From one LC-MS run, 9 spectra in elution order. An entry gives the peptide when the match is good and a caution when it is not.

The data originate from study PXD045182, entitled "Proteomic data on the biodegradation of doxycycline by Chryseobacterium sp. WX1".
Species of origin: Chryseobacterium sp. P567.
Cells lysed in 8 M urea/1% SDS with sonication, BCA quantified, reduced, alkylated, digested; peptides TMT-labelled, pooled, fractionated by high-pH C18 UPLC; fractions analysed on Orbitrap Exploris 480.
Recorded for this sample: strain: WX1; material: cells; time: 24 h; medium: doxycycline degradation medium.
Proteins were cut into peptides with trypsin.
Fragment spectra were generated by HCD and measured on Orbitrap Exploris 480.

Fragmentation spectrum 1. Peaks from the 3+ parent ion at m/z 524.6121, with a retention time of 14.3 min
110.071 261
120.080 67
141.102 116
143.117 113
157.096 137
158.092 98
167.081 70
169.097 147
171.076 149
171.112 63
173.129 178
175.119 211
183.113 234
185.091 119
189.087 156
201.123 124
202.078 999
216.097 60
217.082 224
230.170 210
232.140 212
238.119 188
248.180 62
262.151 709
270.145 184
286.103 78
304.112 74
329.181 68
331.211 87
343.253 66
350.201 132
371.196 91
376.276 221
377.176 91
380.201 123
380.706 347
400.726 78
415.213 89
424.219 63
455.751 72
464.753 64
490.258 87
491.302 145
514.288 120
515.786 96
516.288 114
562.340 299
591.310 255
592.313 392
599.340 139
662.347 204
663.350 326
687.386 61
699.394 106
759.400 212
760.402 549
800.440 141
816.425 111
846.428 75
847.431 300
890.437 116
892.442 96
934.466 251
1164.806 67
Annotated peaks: no assignments
Candidate peptides: not identified
Observed mass: 1570.814 Da

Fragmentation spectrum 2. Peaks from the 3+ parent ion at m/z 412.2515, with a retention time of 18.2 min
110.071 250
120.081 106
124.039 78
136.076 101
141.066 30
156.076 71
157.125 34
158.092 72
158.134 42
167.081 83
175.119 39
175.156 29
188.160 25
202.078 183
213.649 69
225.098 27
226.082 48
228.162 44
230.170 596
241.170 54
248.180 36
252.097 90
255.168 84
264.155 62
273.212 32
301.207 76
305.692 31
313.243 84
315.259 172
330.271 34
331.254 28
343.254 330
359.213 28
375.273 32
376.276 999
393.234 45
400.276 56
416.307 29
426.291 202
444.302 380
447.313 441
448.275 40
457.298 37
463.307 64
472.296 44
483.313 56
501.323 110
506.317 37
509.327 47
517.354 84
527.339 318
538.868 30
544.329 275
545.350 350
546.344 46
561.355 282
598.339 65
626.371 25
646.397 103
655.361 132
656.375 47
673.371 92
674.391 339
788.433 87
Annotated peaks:
376.276	y(1)+ +K[+229.1629]
447.313	y(2)+ +A
561.355	y(3)+ +N
343.254	b(1)+ +[+229.1629]-I
444.302	b(2)+ +T
545.350	b(3)+ +T
674.391	b(4)+ +E
788.433	b(5)+ +N
544.329	y(3)-NH3+
673.371	y(4)-NH3+
426.291	b(2)-H2O+
527.339	b(3)-H2O+
656.375	b(4)-H2O+
315.259	a(1)+
416.307	a(2)+
517.354	a(3)+
646.397	a(4)+
230.170	tag ion
Candidate peptides:
#1 [+229.1629]-ITTENAK[+229.1629] - fairly high
Matched intensity: 64% | Cleavages seen: 6 of 6 | Observed mass: 1233.733 Da

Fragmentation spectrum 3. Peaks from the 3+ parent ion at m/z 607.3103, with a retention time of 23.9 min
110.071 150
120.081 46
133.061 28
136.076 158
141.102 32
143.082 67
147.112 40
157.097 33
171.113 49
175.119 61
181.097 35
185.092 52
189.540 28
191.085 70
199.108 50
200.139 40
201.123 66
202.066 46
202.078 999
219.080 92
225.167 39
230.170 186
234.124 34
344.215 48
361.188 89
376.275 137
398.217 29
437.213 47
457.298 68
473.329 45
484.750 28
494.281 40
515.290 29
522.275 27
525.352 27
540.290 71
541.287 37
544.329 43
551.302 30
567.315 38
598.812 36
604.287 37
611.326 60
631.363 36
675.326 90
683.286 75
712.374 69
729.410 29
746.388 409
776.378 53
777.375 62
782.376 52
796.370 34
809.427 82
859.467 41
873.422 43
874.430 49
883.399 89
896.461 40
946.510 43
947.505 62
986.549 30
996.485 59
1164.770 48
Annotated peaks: no assignments
Candidate peptides: unidentified
Observed mass: 1818.909 Da

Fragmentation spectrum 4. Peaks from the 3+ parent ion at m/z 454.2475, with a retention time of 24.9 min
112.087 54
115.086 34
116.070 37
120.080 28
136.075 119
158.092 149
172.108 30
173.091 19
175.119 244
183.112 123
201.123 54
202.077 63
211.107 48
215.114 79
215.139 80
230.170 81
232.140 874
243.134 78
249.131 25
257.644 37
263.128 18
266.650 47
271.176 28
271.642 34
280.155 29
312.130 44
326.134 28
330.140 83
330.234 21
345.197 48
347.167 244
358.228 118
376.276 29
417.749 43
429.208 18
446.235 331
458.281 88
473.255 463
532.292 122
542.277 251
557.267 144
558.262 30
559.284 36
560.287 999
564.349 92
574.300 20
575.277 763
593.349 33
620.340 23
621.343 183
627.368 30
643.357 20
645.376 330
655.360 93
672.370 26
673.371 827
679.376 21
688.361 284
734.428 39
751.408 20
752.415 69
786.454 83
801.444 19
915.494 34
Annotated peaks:
175.119	y(1)+ +R
232.140	y(2)+ +G
347.167	y(3)+ +D
446.235	y(4)+ +V
575.277	y(5)+ +E
688.361	y(6)+ +I
801.444	y(7)+ +L
358.228	b(1)+ +[+229.1629]-Q
473.255	b(2)+ +D
560.287	b(3)+ +S
673.371	b(4)+ +L
786.454	b(5)+ +I
915.494	b(6)+ +E
158.092	y(1)-NH3+
215.114	y(2)-NH3+
330.140	y(3)-NH3+
429.208	y(4)-NH3+
557.267	y(5)-H2O+
542.277	b(3)-H2O+
655.360	b(4)-H2O+
330.234	a(1)+
532.292	a(3)+
645.376	a(4)+
183.112	int. SL-H2O
201.123	int. SL
215.139	int. IE-CO
243.134	int. IE
112.087	immonium R-NH3
230.170	tag ion
Candidate peptides:
#1 [+229.1629]-QDSLIEVDGR - high
Matched intensity: 82% | Cleavages seen: 9 of 9 | Observed mass: 1359.721 Da

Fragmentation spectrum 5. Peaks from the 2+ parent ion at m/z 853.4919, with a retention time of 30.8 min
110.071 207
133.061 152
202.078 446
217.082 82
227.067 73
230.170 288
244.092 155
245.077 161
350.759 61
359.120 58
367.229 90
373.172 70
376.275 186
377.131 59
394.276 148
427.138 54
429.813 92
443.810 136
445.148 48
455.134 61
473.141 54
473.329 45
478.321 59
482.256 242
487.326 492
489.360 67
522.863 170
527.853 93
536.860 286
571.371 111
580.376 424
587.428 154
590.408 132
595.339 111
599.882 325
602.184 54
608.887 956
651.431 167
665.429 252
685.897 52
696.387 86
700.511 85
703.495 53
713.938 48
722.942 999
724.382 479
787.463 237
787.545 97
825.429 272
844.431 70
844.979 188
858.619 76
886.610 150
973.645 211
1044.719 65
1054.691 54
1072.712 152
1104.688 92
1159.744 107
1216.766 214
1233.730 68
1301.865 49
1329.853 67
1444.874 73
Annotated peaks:
133.061	y(1)+ +N
377.131	y(3)+ +DE
587.428	b(1)+ +[+229.1629]-K[+229.1629]
700.511	b(2)+ +I
787.545	b(3)+ +S
886.610	b(4)+ +V
973.645	b(5)+ +S
1072.712	b(6)+ +V
536.860	b(6)++
1159.744	b(7)+ +S
580.376	b(7)++
1216.766	b(8)+ +G
608.887	b(8)++
1329.853	b(9)+ +I
665.429	b(9)++
1444.874	b(10)+ +D
722.942	b(10)++
787.463	b(11)++ +E
244.092	y(2)-H2O+
245.077	y(2)-NH3+
359.120	y(3)-H2O+
527.853	b(6)-H2O++
571.371	b(7)-H2O++
599.882	b(8)-H2O++
713.938	b(10)-H2O++
858.619	a(4)+
1044.719	a(6)+
844.979	precursor-NH3++
373.172	int. SGID
230.170	tag ion
Candidate peptides:
#1 [+229.1629]-K[+229.1629]ISVSVSGIDEN - high
Matched intensity: 58% | Cleavages seen: 11 of 11 | Observed mass: 1704.969 Da

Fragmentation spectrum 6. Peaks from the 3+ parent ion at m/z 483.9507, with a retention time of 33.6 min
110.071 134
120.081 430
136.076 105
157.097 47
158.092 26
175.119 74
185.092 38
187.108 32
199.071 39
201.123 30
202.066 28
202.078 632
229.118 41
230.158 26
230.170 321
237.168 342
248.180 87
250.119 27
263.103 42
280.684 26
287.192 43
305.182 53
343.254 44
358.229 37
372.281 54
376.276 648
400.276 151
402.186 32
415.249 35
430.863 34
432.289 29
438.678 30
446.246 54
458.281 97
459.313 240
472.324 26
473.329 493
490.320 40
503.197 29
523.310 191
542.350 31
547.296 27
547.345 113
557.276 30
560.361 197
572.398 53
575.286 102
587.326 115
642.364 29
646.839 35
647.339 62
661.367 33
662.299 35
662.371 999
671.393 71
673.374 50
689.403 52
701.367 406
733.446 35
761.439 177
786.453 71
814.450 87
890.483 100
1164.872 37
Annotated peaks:
376.276	y(1)+ +K[+229.1629]
473.329	y(2)+ +P
237.168	y(2)++
560.361	y(3)+ +S
280.684	y(3)++
689.403	y(4)+ +E
287.192	b(1)+ +[+229.1629]-G
400.276	b(2)+ +I
547.345	b(3)+ +F
662.371	b(4)+ +D
761.439	b(5)+ +V
890.483	b(6)+ +E
542.350	y(3)-H2O+
671.393	y(4)-H2O+
372.281	a(2)+
733.446	a(5)+
157.097	int. SP-CO
185.092	int. SP
201.123	int. VE-CO
229.118	int. VE
263.103	int. FD
120.081	immonium F
230.170	tag ion
Candidate peptides:
#1 [+229.1629]-GIFDVESPK[+229.1629] - high
Matched intensity: 57% | Cleavages seen: 8 of 8 | Observed mass: 1448.830 Da

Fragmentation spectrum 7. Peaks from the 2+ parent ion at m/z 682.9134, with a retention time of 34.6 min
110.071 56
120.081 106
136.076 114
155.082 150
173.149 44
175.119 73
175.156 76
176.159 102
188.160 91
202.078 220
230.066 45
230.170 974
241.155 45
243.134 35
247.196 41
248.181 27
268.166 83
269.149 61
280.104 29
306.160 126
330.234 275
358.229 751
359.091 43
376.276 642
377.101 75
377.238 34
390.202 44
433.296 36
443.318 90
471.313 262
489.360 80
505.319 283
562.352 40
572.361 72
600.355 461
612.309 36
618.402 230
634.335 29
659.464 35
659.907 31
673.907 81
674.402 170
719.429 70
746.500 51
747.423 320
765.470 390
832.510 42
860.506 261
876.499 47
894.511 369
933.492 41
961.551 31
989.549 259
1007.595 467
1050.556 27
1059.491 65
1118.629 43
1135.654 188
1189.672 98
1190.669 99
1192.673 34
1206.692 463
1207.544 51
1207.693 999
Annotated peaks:
376.276	y(1)+ +K[+229.1629]
505.319	y(2)+ +E
618.402	y(3)+ +L
765.470	y(4)+ +F
894.511	y(5)+ +E
1007.595	y(6)+ +I
358.229	b(1)+ +[+229.1629]-Q
471.313	b(2)+ +I
600.355	b(3)+ +E
747.423	b(4)+ +F
860.506	b(5)+ +L
989.549	b(6)+ +E
876.499	y(5)-H2O+
330.234	a(1)+
443.318	a(2)+
572.361	a(3)+
719.429	a(4)+
832.510	a(5)+
961.551	a(6)+
673.907	precursor-H2O++
674.402	precursor-NH3++
243.134	int. IE
390.202	int. IEF
120.081	immonium F
230.170	tag ion
Candidate peptides:
#1 [+229.1629]-QIEFLEK[+229.1629] - fairly high
Matched intensity: 63% | Cleavages seen: 6 of 6 | Observed mass: 1363.812 Da

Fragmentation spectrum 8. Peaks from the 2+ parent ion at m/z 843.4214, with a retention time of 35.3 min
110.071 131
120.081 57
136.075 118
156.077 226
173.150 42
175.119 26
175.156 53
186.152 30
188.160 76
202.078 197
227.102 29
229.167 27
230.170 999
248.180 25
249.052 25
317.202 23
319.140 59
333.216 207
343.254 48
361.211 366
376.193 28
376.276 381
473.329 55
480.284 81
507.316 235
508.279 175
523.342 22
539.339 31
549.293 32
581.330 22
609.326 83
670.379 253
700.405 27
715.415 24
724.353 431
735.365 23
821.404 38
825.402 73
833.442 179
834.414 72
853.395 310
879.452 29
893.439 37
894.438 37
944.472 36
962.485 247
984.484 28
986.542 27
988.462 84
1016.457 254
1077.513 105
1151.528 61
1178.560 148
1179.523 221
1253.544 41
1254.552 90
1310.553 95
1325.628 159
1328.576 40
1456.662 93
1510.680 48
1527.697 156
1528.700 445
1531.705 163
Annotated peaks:
376.276	y(1)+ +K[+229.1629]
507.316	y(2)+ +M
670.379	y(3)+ +Y
833.442	y(4)+ +Y
962.485	y(5)+ +E
1077.513	y(6)+ +D
1178.560	y(7)+ +T
1325.628	y(8)+ +F
361.211	b(1)+ +[+229.1629]-M
508.279	b(2)+ +F
609.326	b(3)+ +T
724.353	b(4)+ +D
853.395	b(5)+ +E
1016.457	b(6)+ +Y
1179.523	b(7)+ +Y
1310.553	b(8)+ +M
944.472	y(5)-H2O+
333.216	a(1)+
480.284	a(2)+
581.330	a(3)+
825.402	a(5)+
988.462	a(6)+
1151.528	a(7)+
834.414	precursor-H2O++
120.081	immonium F
136.075	immonium Y
230.170	tag ion
Candidate peptides:
#1 [+229.1629]-MFTDEYYMK[+229.1629] - high
Matched intensity: 68% | Cleavages seen: 8 of 8 | Observed mass: 1684.828 Da

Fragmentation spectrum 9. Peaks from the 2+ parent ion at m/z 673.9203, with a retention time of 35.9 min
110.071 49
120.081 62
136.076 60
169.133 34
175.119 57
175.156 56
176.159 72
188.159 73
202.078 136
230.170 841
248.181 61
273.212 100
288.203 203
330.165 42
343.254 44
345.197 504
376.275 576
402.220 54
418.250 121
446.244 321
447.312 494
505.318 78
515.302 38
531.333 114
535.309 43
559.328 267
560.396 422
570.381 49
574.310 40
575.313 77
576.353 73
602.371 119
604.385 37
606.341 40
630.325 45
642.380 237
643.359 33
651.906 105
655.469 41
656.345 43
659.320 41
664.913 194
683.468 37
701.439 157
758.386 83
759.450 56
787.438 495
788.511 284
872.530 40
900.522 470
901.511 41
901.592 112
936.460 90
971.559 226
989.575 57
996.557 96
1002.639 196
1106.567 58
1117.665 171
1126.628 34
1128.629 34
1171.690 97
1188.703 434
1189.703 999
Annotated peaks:
376.275	y(1)+ +K[+229.1629]
447.312	y(2)+ +A
560.396	y(3)+ +L
788.511	y(5)+ +DI
901.592	y(6)+ +L
1002.639	y(7)+ +T
345.197	b(1)+ +[+229.1629]-D
446.244	b(2)+ +T
559.328	b(3)+ +L
787.438	b(5)+ +DI
900.522	b(6)+ +L
971.559	b(7)+ +A
655.469	y(4)-H2O+
656.345	b(4)-H2O+
418.250	a(2)+
531.333	a(3)+
872.530	a(6)+
664.913	precursor-H2O++
330.165	int. TLD
230.170	tag ion
Candidate peptides:
#1 [+229.1629]-DTLDILAK[+229.1629] - medium
Observed mass: 1345.826 Da